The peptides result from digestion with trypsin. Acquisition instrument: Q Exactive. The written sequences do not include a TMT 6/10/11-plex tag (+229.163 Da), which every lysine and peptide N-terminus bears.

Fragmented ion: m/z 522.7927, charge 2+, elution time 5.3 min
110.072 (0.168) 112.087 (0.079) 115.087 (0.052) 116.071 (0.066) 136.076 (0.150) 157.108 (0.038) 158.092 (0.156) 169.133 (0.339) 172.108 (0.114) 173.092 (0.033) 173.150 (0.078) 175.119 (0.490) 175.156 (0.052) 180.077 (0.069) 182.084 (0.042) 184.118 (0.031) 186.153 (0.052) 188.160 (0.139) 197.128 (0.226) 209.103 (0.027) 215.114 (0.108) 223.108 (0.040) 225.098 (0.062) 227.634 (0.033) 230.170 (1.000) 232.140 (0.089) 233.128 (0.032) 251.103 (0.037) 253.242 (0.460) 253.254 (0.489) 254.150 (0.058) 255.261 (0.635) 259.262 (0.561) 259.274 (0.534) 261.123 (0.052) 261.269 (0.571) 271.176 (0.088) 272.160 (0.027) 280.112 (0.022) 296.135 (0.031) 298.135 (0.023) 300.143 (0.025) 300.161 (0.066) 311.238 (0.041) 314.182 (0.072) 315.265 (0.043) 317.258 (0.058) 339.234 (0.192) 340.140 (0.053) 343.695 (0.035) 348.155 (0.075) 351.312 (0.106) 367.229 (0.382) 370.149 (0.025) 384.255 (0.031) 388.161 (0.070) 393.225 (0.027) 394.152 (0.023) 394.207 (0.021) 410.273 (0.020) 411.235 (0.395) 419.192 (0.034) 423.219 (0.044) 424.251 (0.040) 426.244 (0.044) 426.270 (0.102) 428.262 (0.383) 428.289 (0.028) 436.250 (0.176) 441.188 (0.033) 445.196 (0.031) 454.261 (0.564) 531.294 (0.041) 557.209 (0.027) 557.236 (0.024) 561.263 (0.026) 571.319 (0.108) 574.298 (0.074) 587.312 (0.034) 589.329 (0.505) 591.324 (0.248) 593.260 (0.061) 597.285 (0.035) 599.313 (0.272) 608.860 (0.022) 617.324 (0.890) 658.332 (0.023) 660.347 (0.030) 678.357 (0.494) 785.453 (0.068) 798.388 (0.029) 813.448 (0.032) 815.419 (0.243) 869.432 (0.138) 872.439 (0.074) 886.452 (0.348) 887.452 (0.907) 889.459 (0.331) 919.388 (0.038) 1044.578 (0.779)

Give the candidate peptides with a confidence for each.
{"HSYPVGR": 0.95}

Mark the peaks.
Imm-H at 110.072, Imm-R-17 at 112.087, Imm-Y at 136.076, y1-18 at 157.108, y1-17 at 158.092, y1 at 175.119, y2-17 at 215.114, cleaved tag at 230.170, y2 at 232.140, int(PVG) at 254.150, y3-17 at 314.182, a1 at 339.234, int(SYP) at 348.155, b1 at 367.229, y4-17 at 411.235, a2 at 426.270, y4 at 428.262, b2-18 at 436.250, b2 at 454.261, y5-17 at 574.298, a3 at 589.329, y5 at 591.324, b3-18 at 599.313, b3 at 617.324, y6-18 at 660.347, y6 at 678.357, a5 at 785.453, b5 at 813.448, parent at 1044.578

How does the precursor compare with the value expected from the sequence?
Theory gives m/z 522.7930; the error is then -0.6 ppm.

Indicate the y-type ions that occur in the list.
y1, y2, y4, y5 and y6.

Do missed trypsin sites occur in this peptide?
Count: 0.

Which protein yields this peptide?
Legumin J (LEGJ, P05692, Pisum sativum), residues 210 to 216 (other genes whose proteins hold it: 3).